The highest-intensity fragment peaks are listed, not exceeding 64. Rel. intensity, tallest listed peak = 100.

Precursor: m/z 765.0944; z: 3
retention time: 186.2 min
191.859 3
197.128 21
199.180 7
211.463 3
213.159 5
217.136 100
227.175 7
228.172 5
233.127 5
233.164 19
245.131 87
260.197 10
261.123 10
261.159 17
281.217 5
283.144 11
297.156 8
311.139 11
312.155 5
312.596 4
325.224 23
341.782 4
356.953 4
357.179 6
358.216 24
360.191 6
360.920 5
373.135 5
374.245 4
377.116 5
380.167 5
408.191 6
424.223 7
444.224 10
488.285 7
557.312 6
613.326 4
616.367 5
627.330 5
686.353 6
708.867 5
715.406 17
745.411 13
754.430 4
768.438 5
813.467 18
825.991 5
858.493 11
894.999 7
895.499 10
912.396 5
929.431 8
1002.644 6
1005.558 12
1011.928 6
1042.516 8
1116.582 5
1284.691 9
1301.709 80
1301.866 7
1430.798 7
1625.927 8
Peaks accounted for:
260.197  y2 +LK
616.367  y5 +NEL
745.411  y6 +E
858.493  y7 +I
1005.558  y8 +F
1301.709  y11 +PAQ
715.406  y12++ +K
1625.927  y14 +PV
813.467  y14++
894.999  y15++ +Y
245.131  b2 +ML
358.216  b3 +L
1284.691  y11-NH3
217.136  a2
197.128  internal PV
199.180  internal LL-CO
227.175  internal LL
228.172  internal VK
233.127  internal YP-CO
233.164  internal LF-CO
261.123  internal YP
261.159  internal LF
283.144  internal FY-CO
297.156  internal PAQ
311.139  internal FY
325.224  internal PVK
357.179  internal IEN
360.191  internal YPV
373.135  internal ENE
374.245  internal LLF
408.191  internal FYP
424.223  internal LFY
444.224  internal PAQF
488.285  internal YPVK
557.312  internal PAQFI
686.353  internal PAQFIE
895.499  y15++ M+1
Top hit: MLLFYPVKPAQFIENELLK - 99%
Monoisotopic mass: 2292.2592 Da; Mass error: +0.9 ppm; Intensity explained: 83%; Bond coverage: 11 of 18; Species: Chlorobaculum tepidum

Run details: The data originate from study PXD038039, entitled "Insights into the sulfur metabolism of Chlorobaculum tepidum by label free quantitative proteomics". The origin of the sample is Chlorobaculum tepidum TLS. Sample conditions: material: whole cell lysate; time: 20 hours post incubation. Digestion of the proteins employed trypsin. Fragmentation: HCD.